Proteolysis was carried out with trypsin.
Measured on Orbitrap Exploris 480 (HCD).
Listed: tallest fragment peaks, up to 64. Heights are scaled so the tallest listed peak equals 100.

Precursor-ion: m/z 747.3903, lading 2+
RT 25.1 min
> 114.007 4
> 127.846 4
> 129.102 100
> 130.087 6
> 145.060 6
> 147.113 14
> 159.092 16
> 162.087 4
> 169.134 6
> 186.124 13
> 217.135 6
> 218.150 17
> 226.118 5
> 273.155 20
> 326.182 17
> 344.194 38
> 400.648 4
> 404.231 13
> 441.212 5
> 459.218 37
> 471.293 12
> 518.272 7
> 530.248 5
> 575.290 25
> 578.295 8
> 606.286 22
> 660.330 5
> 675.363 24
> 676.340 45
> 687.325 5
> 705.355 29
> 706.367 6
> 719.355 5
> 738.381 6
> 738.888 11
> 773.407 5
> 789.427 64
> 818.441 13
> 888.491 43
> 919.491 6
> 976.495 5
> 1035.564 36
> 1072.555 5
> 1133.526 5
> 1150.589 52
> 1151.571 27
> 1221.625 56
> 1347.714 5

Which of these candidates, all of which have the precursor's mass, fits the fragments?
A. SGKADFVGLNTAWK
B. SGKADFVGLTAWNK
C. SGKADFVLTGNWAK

It is C, SGKADFVLTGNWAK. b and y ions matched: 14 for A, 15 for B and 21 for C.

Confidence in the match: firm
Ions assigned:
129.102  y1-H2O
130.087  y1-NH3
145.060  b2
147.113  y1
159.092  imm. W
186.124  internal GK
218.150  y2
273.155  b3
326.182  b4-H2O
344.194  b4
404.231  y3
441.212  b5-H2O
459.218  b5
518.272  y4
575.290  y5
578.295  a6
606.286  b6
675.363  y12++
676.340  y6
705.355  b7
738.381  prec-H2O++
738.888  prec-NH3++
789.427  y7
818.441  b8
888.491  y8
919.491  b9
976.495  b10
1035.564  y9
1072.555  b11-H2O
1150.589  y10
1221.625  y11